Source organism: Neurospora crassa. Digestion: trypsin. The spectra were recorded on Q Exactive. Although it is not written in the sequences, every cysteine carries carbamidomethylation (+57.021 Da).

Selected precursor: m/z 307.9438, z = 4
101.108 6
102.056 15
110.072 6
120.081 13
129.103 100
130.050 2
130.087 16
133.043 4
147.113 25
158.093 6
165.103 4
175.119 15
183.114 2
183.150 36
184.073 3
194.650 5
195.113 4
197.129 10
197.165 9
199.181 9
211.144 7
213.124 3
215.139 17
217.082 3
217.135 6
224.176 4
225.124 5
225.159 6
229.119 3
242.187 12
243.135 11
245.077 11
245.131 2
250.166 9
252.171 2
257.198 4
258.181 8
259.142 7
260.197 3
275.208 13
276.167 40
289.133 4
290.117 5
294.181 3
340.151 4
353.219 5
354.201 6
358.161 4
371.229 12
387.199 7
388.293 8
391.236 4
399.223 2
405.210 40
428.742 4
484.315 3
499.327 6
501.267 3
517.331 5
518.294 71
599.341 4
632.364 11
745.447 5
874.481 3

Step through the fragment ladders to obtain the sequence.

A neutral mass of 1227.746 Da follows from the precursor at m/z 307.9438 with charge 4+.

The y ladder begins at 19.018 (water plus a proton) and is read from the C-terminus:
y1 147.113: +128.095 = K
y2 275.208: +128.095 = K
y3 388.293: +113.085 = L/I
y4 517.331: +129.038 = E
y5 632.364: +115.033 = D
y6 745.447: +113.083 = L/I
MH+ minus the last y ion: 483.31 = unidentified residues

The b-ion series, read from the N-terminus, with a start of 1.007 (one proton):
b2 242.187: +241.180 = possibly K + L/I
b4 484.315: +242.128 = possibly E + L/I, or K + N

These singly charged ions give only part of the sequence: (241.180 Da)(242.128 Da)LDELKK. I and L are not distinguished.

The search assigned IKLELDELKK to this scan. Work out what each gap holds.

241.180 = IK (calculated 241.179)
242.128 = LE (calculated 242.127)
Its calculated mass is 1227.744 Da, and the precursor gives 1227.746.

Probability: 0.98
Fragment assignments: imm. K = 101.108, imm. E = 102.056, y1-H2O+ = 129.103, y1-NH3+ = 130.087, y1+ = 147.113, y3++ = 194.650, b2-H2O+ = 224.176, b2-NH3+ = 225.159, b2+ = 242.187, y4-H2O++ = 250.166, y2-H2O+ = 257.198, y2-NH3+ = 258.181, y2+ = 275.208, int(ELD-H2O) = 340.151, int(KLE-H2O) = 353.219, int(ELD) = 358.161, int(KLE) = 371.229, y3+ = 388.293, y7-H2O++ = 428.742, b4+ = 484.315, y4-H2O+ = 499.327, y4+ = 517.331, y5+ = 632.364, y6+ = 745.447